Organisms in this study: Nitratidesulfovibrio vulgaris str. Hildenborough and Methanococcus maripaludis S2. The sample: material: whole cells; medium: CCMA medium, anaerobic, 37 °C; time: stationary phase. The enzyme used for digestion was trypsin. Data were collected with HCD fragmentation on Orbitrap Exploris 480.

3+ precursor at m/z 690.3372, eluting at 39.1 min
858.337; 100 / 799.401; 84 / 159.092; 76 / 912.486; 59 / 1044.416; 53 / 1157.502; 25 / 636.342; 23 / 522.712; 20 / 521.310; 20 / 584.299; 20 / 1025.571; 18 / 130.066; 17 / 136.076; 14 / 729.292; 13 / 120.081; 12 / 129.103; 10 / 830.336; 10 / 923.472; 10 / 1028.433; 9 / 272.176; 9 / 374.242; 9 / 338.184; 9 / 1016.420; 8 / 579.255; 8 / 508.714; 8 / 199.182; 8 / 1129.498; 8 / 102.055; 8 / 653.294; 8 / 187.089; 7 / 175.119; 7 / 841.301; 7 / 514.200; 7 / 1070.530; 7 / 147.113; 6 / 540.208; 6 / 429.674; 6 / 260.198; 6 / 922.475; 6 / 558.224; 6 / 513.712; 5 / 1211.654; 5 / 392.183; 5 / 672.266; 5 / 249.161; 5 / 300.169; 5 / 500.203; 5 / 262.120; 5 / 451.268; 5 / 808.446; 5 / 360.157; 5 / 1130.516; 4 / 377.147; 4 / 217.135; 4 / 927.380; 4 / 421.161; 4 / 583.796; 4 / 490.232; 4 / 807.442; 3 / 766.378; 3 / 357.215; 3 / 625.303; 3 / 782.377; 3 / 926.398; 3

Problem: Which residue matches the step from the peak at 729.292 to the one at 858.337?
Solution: Gap of 129.045 observed, consistent with residue mass 129.043 for glutamate (E).

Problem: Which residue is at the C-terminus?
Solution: Lysine (K).

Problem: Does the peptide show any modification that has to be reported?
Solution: No.

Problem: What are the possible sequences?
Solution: NGRDDNGEWLIYDFNLK
Match confidence: 99%

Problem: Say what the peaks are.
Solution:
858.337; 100 b8 / 799.401; 84 y6 / 159.092; 76 W immonium / 912.486; 59 y7 / 1044.416; 53 b9 / 1157.502; 25 b10 / 636.342; 23 y5 / 522.712; 20 b9(2+) / 521.310; 20 y4 / 584.299; 20 none / 1025.571; 18 y8 / 130.066; 17 none / 136.076; 14 Y immonium / 729.292; 13 b7 / 120.081; 12 F immonium / 129.103; 10 y1-H2O / 830.336; 10 none / 923.472; 10 none / 1028.433; 9 none / 272.176; 9 none / 374.242; 9 y3 / 338.184; 9 none / 1016.420; 8 a9 / 579.255; 8 b10(2+) / 508.714; 8 none / 199.182; 8 none / 1129.498; 8 none / 102.055; 8 E immonium / 653.294; 8 none / 187.089; 7 none / 175.119; 7 none / 841.301; 7 none / 514.200; 7 b9-NH3(2+) / 1070.530; 7 none / 147.113; 6 y1 / 540.208; 6 YDFN internal / 429.674; 6 b8(2+) / 260.198; 6 y2 / 922.475; 6 none / 558.224; 6 b5 / 513.712; 5 b9-H2O(2+) / 1211.654; 5 y9 / 392.183; 5 IYD internal / 672.266; 5 b6 / 249.161; 5 none / 300.169; 5 none / 500.203; 5 none / 262.120; 5 FN internal / 451.268; 5 none / 808.446; 5 none / 360.157; 5 none / 1130.516; 4 none / 377.147; 4 DFN internal / 217.135; 4 none / 927.380; 4 none / 421.161; 4 b8-NH3(2+) / 583.796; 4 none / 490.232; 4 DFNL internal / 807.442; 3 none / 766.378; 3 none / 357.215; 3 y3-NH3 / 625.303; 3 none / 782.377; 3 y6-NH3 / 926.398; 3 none